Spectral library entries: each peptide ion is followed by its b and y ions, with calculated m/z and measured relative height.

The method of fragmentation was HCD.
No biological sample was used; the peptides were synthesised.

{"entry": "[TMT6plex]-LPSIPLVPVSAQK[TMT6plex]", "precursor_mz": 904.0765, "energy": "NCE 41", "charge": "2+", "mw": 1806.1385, "peaks": [
  {"mz": 343.254, "intensity": 100.0, "ion": "b1"},
  {"mz": 376.276, "intensity": 29.0, "ion": "y1"},
  {"mz": 429.766, "intensity": 2.0, "ion": "y6 2+"},
  {"mz": 440.307, "intensity": 8.0, "ion": "b2"},
  {"mz": 504.334, "intensity": 21.0, "ion": "y2"},
  {"mz": 527.339, "intensity": 52.0, "ion": "b3"},
  {"mz": 575.371, "intensity": 17.0, "ion": "y3"},
  {"mz": 640.423, "intensity": 31.0, "ion": "b4"},
  {"mz": 662.403, "intensity": 33.0, "ion": "y4"},
  {"mz": 737.476, "intensity": 3.0, "ion": "b5"},
  {"mz": 761.472, "intensity": 5.0, "ion": "y5"},
  {"mz": 850.560, "intensity": 11.0, "ion": "b6"},
  {"mz": 858.525, "intensity": 97.0, "ion": "y6"},
  {"mz": 949.628, "intensity": 6.0, "ion": "b7"},
  {"mz": 957.593, "intensity": 10.0, "ion": "y7"},
  {"mz": 1070.677, "intensity": 2.0, "ion": "y8"},
  {"mz": 1167.730, "intensity": 22.0, "ion": "y9"},
  {"mz": 1464.899, "intensity": 4.0, "ion": "y12"}
]}

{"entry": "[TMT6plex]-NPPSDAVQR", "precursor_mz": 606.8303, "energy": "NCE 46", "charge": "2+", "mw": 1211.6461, "peaks": [
  {"mz": 175.119, "intensity": 79.0, "ion": "y1"},
  {"mz": 303.178, "intensity": 11.0, "ion": "y2"},
  {"mz": 344.213, "intensity": 100.0, "ion": "b1"},
  {"mz": 441.266, "intensity": 9.0, "ion": "b2"},
  {"mz": 473.283, "intensity": 100.0, "ion": "y4"},
  {"mz": 675.342, "intensity": 14.0, "ion": "y6"},
  {"mz": 740.378, "intensity": 54.0, "ion": "b5"},
  {"mz": 772.395, "intensity": 29.0, "ion": "y7"},
  {"mz": 811.415, "intensity": 12.0, "ion": "b6"},
  {"mz": 869.448, "intensity": 33.0, "ion": "y8"}
]}

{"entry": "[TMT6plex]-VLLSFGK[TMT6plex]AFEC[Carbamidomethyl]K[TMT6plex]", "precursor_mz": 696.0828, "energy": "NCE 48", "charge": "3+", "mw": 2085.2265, "peaks": [
  {"mz": 329.239, "intensity": 100.0, "ion": "b1"},
  {"mz": 376.276, "intensity": 15.0, "ion": "y1"},
  {"mz": 442.323, "intensity": 59.0, "ion": "b2"},
  {"mz": 536.306, "intensity": 18.0, "ion": "y2"},
  {"mz": 555.407, "intensity": 28.0, "ion": "b3"},
  {"mz": 602.397, "intensity": 2.0, "ion": "b7 2+"},
  {"mz": 642.439, "intensity": 18.0, "ion": "b4"},
  {"mz": 665.349, "intensity": 7.0, "ion": "y3"},
  {"mz": 789.507, "intensity": 4.0, "ion": "b5"},
  {"mz": 812.417, "intensity": 7.0, "ion": "y4"},
  {"mz": 846.529, "intensity": 6.0, "ion": "b6"},
  {"mz": 883.455, "intensity": 9.0, "ion": "y5"}
]}

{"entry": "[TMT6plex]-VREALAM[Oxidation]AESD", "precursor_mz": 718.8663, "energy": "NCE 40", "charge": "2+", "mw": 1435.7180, "peaks": [
  {"mz": 134.045, "intensity": 40.6, "ion": "y1"},
  {"mz": 221.077, "intensity": 73.9, "ion": "y2"},
  {"mz": 329.239, "intensity": 5.8, "ion": "b1"},
  {"mz": 350.119, "intensity": 4.3, "ion": "y3"},
  {"mz": 399.755, "intensity": 40.6, "ion": "b5 2+"},
  {"mz": 435.274, "intensity": 100.0, "ion": "b6 2+"},
  {"mz": 508.792, "intensity": 88.4, "ion": "b7 2+"},
  {"mz": 544.310, "intensity": 18.8, "ion": "b8 2+"},
  {"mz": 608.831, "intensity": 15.9, "ion": "b9 2+"},
  {"mz": 614.382, "intensity": 8.7, "ion": "b3"},
  {"mz": 652.348, "intensity": 5.8, "ion": "b10 2+"},
  {"mz": 685.419, "intensity": 11.6, "ion": "b4"},
  {"mz": 798.503, "intensity": 26.1, "ion": "b5"},
  {"mz": 869.541, "intensity": 49.3, "ion": "b6"},
  {"mz": 1016.576, "intensity": 7.2, "ion": "b7"},
  {"mz": 1087.613, "intensity": 1.4, "ion": "b8"}
]}

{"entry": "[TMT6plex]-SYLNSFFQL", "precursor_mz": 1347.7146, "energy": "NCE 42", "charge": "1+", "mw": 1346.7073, "peaks": [
  {"mz": 317.202, "intensity": 100.0, "ion": "b1"},
  {"mz": 480.266, "intensity": 75.0, "ion": "b2"},
  {"mz": 593.350, "intensity": 34.0, "ion": "b3"},
  {"mz": 707.393, "intensity": 39.0, "ion": "b4"},
  {"mz": 794.425, "intensity": 12.0, "ion": "b5"},
  {"mz": 941.493, "intensity": 2.0, "ion": "b6"}
]}

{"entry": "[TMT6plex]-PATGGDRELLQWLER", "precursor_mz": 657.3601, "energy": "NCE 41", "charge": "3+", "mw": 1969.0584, "peaks": [
  {"mz": 175.119, "intensity": 54.0, "ion": "y1"},
  {"mz": 304.162, "intensity": 11.0, "ion": "y2"},
  {"mz": 417.246, "intensity": 17.0, "ion": "y3"},
  {"mz": 442.743, "intensity": 100.0, "ion": "b7 2+"},
  {"mz": 507.264, "intensity": 75.0, "ion": "b8 2+"},
  {"mz": 563.806, "intensity": 44.0, "ion": "b9 2+"},
  {"mz": 603.325, "intensity": 35.0, "ion": "y4"},
  {"mz": 620.348, "intensity": 21.0, "ion": "b10 2+"},
  {"mz": 684.378, "intensity": 22.0, "ion": "b11 2+"},
  {"mz": 731.383, "intensity": 38.0, "ion": "y5"},
  {"mz": 777.417, "intensity": 2.0, "ion": "b12 2+"},
  {"mz": 844.468, "intensity": 36.0, "ion": "y6"},
  {"mz": 884.479, "intensity": 26.0, "ion": "b7"},
  {"mz": 957.552, "intensity": 11.0, "ion": "y7"},
  {"mz": 1013.521, "intensity": 24.0, "ion": "b8"},
  {"mz": 1086.594, "intensity": 11.0, "ion": "y8"},
  {"mz": 1126.605, "intensity": 9.0, "ion": "b9"},
  {"mz": 1239.689, "intensity": 5.0, "ion": "b10"},
  {"mz": 1367.748, "intensity": 3.0, "ion": "b11"}
]}

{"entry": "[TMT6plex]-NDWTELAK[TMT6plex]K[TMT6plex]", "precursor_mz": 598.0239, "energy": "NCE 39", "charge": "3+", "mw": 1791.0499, "peaks": [
  {"mz": 344.213, "intensity": 31.0, "ion": "b1"},
  {"mz": 367.270, "intensity": 13.0, "ion": "y2 2+"},
  {"mz": 376.276, "intensity": 52.0, "ion": "y1"},
  {"mz": 402.789, "intensity": 21.0, "ion": "y3 2+"},
  {"mz": 459.240, "intensity": 100.0, "ion": "b2"},
  {"mz": 459.331, "intensity": 42.0, "ion": "y4 2+"},
  {"mz": 523.852, "intensity": 12.0, "ion": "y5 2+"},
  {"mz": 574.376, "intensity": 24.0, "ion": "y6 2+"},
  {"mz": 645.319, "intensity": 11.0, "ion": "b3"},
  {"mz": 667.416, "intensity": 51.0, "ion": "y7 2+"},
  {"mz": 708.898, "intensity": 10.0, "ion": "b8 2+"},
  {"mz": 724.929, "intensity": 13.0, "ion": "y8 2+"},
  {"mz": 733.534, "intensity": 8.0, "ion": "y2"},
  {"mz": 746.367, "intensity": 7.0, "ion": "b4"},
  {"mz": 804.571, "intensity": 10.0, "ion": "y3"},
  {"mz": 875.410, "intensity": 15.0, "ion": "b5"},
  {"mz": 917.655, "intensity": 5.0, "ion": "y4"},
  {"mz": 988.494, "intensity": 8.0, "ion": "b6"},
  {"mz": 1046.697, "intensity": 4.0, "ion": "y5"},
  {"mz": 1059.531, "intensity": 5.0, "ion": "b7"},
  {"mz": 1147.745, "intensity": 3.0, "ion": "y6"}
]}

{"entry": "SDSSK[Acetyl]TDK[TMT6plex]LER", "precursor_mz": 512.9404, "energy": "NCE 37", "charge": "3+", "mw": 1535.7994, "peaks": [
  {"mz": 175.119, "intensity": 20.0, "ion": "y1"},
  {"mz": 203.066, "intensity": 33.0, "ion": "b2"},
  {"mz": 290.098, "intensity": 5.0, "ion": "b3"},
  {"mz": 304.162, "intensity": 4.0, "ion": "y2"},
  {"mz": 387.755, "intensity": 40.0, "ion": "y4 2+"},
  {"mz": 417.246, "intensity": 6.0, "ion": "y3"},
  {"mz": 445.269, "intensity": 28.0, "ion": "y5 2+"},
  {"mz": 495.793, "intensity": 95.0, "ion": "y6 2+"},
  {"mz": 580.845, "intensity": 52.0, "ion": "y7 2+"},
  {"mz": 624.361, "intensity": 55.0, "ion": "y8 2+"},
  {"mz": 667.878, "intensity": 100.0, "ion": "y9 2+"},
  {"mz": 725.391, "intensity": 13.0, "ion": "y10 2+"}
]}

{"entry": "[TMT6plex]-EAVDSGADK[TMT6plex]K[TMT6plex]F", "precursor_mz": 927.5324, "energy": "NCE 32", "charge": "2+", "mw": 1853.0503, "peaks": [
  {"mz": 359.213, "intensity": 32.0, "ion": "b1"},
  {"mz": 430.250, "intensity": 32.0, "ion": "b2"},
  {"mz": 523.344, "intensity": 15.0, "ion": "y2"},
  {"mz": 529.318, "intensity": 20.0, "ion": "b3"},
  {"mz": 605.863, "intensity": 44.0, "ion": "y7 2+"},
  {"mz": 644.345, "intensity": 84.0, "ion": "b4"},
  {"mz": 731.377, "intensity": 11.0, "ion": "b5"},
  {"mz": 748.430, "intensity": 15.0, "ion": "y10 2+"},
  {"mz": 844.993, "intensity": 42.0, "ion": "b10 2+"},
  {"mz": 880.602, "intensity": 100.0, "ion": "y3"},
  {"mz": 974.463, "intensity": 83.0, "ion": "b8"},
  {"mz": 1123.688, "intensity": 13.0, "ion": "y6"},
  {"mz": 1210.720, "intensity": 80.0, "ion": "y7"},
  {"mz": 1325.747, "intensity": 29.0, "ion": "y8"},
  {"mz": 1424.815, "intensity": 15.0, "ion": "y9"},
  {"mz": 1495.852, "intensity": 19.0, "ion": "y10"}
]}

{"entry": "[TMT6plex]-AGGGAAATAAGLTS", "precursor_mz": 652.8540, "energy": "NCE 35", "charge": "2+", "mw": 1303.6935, "peaks": [
  {"mz": 106.050, "intensity": 2.9, "ion": "y1"},
  {"mz": 207.098, "intensity": 42.8, "ion": "y2"},
  {"mz": 301.207, "intensity": 8.6, "ion": "b1"},
  {"mz": 358.229, "intensity": 2.9, "ion": "b2"},
  {"mz": 415.250, "intensity": 5.7, "ion": "b3"},
  {"mz": 472.272, "intensity": 8.6, "ion": "b4"},
  {"mz": 543.309, "intensity": 65.7, "ion": "b5"},
  {"mz": 614.346, "intensity": 100.0, "ion": "b6"},
  {"mz": 685.383, "intensity": 91.4, "ion": "b7"},
  {"mz": 786.431, "intensity": 54.3, "ion": "b8"},
  {"mz": 857.468, "intensity": 42.8, "ion": "b9"},
  {"mz": 928.505, "intensity": 37.1, "ion": "b10"},
  {"mz": 985.526, "intensity": 74.3, "ion": "b11"},
  {"mz": 1098.610, "intensity": 5.7, "ion": "b12"}
]}

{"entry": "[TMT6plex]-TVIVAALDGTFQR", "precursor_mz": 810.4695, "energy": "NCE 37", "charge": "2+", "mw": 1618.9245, "peaks": [
  {"mz": 175.119, "intensity": 27.0, "ion": "y1"},
  {"mz": 303.178, "intensity": 2.0, "ion": "y2"},
  {"mz": 331.218, "intensity": 37.0, "ion": "b1"},
  {"mz": 430.286, "intensity": 42.0, "ion": "b2"},
  {"mz": 450.246, "intensity": 2.0, "ion": "y3"},
  {"mz": 543.370, "intensity": 42.0, "ion": "b3"},
  {"mz": 551.294, "intensity": 1.0, "ion": "y4"},
  {"mz": 608.315, "intensity": 100.0, "ion": "y5"},
  {"mz": 642.439, "intensity": 28.0, "ion": "b4"},
  {"mz": 713.476, "intensity": 23.0, "ion": "b5"},
  {"mz": 723.342, "intensity": 6.0, "ion": "y6"},
  {"mz": 784.513, "intensity": 24.0, "ion": "b6"},
  {"mz": 836.426, "intensity": 4.0, "ion": "y7"},
  {"mz": 897.597, "intensity": 7.0, "ion": "b7"},
  {"mz": 907.463, "intensity": 10.0, "ion": "y8"},
  {"mz": 978.500, "intensity": 21.0, "ion": "y9"},
  {"mz": 1012.624, "intensity": 19.0, "ion": "b8"},
  {"mz": 1069.646, "intensity": 3.0, "ion": "b9"},
  {"mz": 1077.569, "intensity": 23.0, "ion": "y10"},
  {"mz": 1170.693, "intensity": 3.0, "ion": "b10"},
  {"mz": 1190.653, "intensity": 20.0, "ion": "y11"},
  {"mz": 1289.721, "intensity": 16.0, "ion": "y12"}
]}

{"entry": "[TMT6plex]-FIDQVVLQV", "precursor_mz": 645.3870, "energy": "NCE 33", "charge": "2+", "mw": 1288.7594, "peaks": [
  {"mz": 246.145, "intensity": 19.0, "ion": "y2"},
  {"mz": 359.229, "intensity": 7.0, "ion": "y3"},
  {"mz": 377.239, "intensity": 4.0, "ion": "b1"},
  {"mz": 458.297, "intensity": 2.0, "ion": "y4"},
  {"mz": 490.323, "intensity": 5.0, "ion": "b2"},
  {"mz": 605.350, "intensity": 20.0, "ion": "b3"},
  {"mz": 733.408, "intensity": 68.0, "ion": "b4"},
  {"mz": 832.477, "intensity": 100.0, "ion": "b5"},
  {"mz": 931.545, "intensity": 76.0, "ion": "b6"},
  {"mz": 1044.629, "intensity": 21.0, "ion": "b7"}
]}

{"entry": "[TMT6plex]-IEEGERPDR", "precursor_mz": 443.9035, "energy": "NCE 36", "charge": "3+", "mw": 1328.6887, "peaks": [
  {"mz": 175.119, "intensity": 100.0, "ion": "y1"},
  {"mz": 194.103, "intensity": 5.0, "ion": "y3 2+"},
  {"mz": 272.154, "intensity": 19.0, "ion": "y4 2+"},
  {"mz": 290.146, "intensity": 4.0, "ion": "y2"},
  {"mz": 343.254, "intensity": 32.0, "ion": "b1"},
  {"mz": 365.186, "intensity": 57.0, "ion": "y6 2+"},
  {"mz": 387.199, "intensity": 73.0, "ion": "y3"},
  {"mz": 429.707, "intensity": 30.0, "ion": "y7 2+"},
  {"mz": 472.297, "intensity": 60.0, "ion": "b2"},
  {"mz": 494.228, "intensity": 14.0, "ion": "y8 2+"},
  {"mz": 578.296, "intensity": 50.0, "ion": "b8 2+"},
  {"mz": 601.339, "intensity": 29.0, "ion": "b3"},
  {"mz": 658.361, "intensity": 17.0, "ion": "b4"},
  {"mz": 787.404, "intensity": 15.0, "ion": "b5"}
]}

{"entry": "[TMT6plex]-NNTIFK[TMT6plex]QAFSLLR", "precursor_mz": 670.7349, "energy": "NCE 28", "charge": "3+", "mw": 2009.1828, "peaks": [
  {"mz": 175.119, "intensity": 100.0, "ion": "y1"},
  {"mz": 344.213, "intensity": 17.3, "ion": "b1"},
  {"mz": 458.256, "intensity": 7.7, "ion": "b2"},
  {"mz": 559.304, "intensity": 9.6, "ion": "b3"},
  {"mz": 588.861, "intensity": 40.4, "ion": "b6 2+"},
  {"mz": 596.374, "intensity": 9.6, "ion": "y8 2+"},
  {"mz": 652.890, "intensity": 51.9, "ion": "b7 2+"},
  {"mz": 672.388, "intensity": 34.6, "ion": "b4"},
  {"mz": 688.409, "intensity": 36.5, "ion": "b8 2+"},
  {"mz": 706.425, "intensity": 11.5, "ion": "y6"},
  {"mz": 726.450, "intensity": 17.3, "ion": "y10 2+"},
  {"mz": 761.943, "intensity": 17.3, "ion": "b9 2+"},
  {"mz": 776.974, "intensity": 9.6, "ion": "y11 2+"},
  {"mz": 805.459, "intensity": 32.7, "ion": "b10 2+"},
  {"mz": 833.996, "intensity": 17.3, "ion": "y12 2+"},
  {"mz": 834.483, "intensity": 26.9, "ion": "y7"},
  {"mz": 862.001, "intensity": 40.4, "ion": "b11 2+"},
  {"mz": 918.543, "intensity": 71.1, "ion": "b12 2+"}
]}